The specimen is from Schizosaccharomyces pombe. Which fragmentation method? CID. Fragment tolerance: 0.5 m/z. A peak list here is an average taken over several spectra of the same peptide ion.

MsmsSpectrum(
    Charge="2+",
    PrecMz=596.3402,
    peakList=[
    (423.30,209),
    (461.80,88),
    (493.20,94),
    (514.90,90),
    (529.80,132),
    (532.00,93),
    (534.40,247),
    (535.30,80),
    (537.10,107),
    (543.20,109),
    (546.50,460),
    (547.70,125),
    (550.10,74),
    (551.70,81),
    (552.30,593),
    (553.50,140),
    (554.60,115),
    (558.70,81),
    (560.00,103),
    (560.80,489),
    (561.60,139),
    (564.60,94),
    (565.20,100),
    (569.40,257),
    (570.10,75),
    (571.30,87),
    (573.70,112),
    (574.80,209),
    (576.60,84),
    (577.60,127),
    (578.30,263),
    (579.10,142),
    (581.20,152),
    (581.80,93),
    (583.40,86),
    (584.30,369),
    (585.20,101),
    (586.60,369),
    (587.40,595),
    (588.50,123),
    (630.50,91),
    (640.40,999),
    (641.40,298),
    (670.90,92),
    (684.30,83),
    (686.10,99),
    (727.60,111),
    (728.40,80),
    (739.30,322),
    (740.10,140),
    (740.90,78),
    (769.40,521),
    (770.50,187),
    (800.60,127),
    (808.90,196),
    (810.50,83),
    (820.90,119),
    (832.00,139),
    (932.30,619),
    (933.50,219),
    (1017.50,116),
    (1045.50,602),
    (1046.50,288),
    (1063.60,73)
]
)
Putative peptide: RGLVVDEYLK
Conf.: strong
Formula: C54H90N14O16; Theoretical neutral mass: 1190.6659 Da; Bond coverage: 3 of 9; Order not fixed by the main ion series: R1-D6, Y8-L9
Fragment ions: 423.30 y3; 552.30 y4; 640.40 b6; 769.40 b7; 1045.50 b9; 587.40 precursor-H2O++; 641.40 b6 iso1; 770.50 b7 iso1; 1046.50 b9 iso1